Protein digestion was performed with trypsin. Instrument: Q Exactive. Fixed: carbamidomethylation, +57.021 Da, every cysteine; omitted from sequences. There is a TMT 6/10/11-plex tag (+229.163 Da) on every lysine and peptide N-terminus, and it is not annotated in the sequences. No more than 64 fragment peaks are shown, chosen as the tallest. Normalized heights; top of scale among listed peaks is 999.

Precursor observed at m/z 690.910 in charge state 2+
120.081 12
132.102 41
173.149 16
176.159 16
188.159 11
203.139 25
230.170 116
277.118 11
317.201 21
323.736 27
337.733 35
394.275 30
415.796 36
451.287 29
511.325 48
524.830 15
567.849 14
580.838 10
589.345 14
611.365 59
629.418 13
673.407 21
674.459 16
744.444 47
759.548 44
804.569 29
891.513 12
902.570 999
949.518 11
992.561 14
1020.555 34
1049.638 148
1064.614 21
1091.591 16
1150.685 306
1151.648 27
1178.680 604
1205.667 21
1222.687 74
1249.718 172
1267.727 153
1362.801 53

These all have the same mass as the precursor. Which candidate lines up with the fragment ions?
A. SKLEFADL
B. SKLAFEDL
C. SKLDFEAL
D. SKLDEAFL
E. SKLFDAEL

Answer: C, SKLDFEAL.

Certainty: 99%
Fragment ions: immonium F at 120.081 | y1 at 132.102 | y2 at 203.139 | tag ion at 230.170 | int FE at 277.118 | b1 at 317.201 | b6-H2O^2 at 580.838 | b2 at 674.459 | a3 at 759.548 | b4 at 902.570 | b5 at 1049.638 | y7 at 1064.614 | a6 at 1150.685 | b6 at 1178.680 | b7 at 1249.718